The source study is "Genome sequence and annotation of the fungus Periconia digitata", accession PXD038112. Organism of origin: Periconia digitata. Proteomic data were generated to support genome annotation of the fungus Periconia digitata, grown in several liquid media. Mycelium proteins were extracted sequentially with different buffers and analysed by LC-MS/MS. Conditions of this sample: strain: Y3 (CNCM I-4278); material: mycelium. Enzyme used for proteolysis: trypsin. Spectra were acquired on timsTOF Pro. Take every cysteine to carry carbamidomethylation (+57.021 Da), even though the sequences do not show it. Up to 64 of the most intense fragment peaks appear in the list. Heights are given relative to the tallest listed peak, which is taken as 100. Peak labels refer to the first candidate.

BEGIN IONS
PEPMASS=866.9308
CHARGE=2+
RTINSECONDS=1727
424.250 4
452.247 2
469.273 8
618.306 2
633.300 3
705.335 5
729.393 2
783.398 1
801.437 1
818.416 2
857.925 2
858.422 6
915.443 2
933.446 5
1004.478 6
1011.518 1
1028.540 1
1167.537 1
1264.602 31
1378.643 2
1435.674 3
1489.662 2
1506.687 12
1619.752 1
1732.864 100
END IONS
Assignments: p 1732.86, y11 1264.60, y14 1506.69, b5 469.27, p-NH3^2 858.42, y9 1004.48, y8 933.45, y6 705.34, y13 1435.67, y12 1378.64, y7 818.42, b5-NH3 452.25, y14-NH3 1489.66, b7 729.39, b9 915.44, y5 618.31, p-H2O^2 857.93, b8-NH3 783.40, y10 1167.54, y15 1619.75, b10-NH3 1011.52, b10 1028.54
Top hit: LIAGNPYADLSNEEVK, very high
Mods: none
Monoisotopic mass: 1731.8679 Da
Mass error: -12.0 ppm
Bond coverage: 11 of 15
Protein: AAA+ ATPase domain-containing protein (PDIGIT_LOCUS15269, A0A9W4XX74)
Organism: Periconia digitata
Measured neutral mass: 1731.847 Da
Stretches of unproven order: N12-K16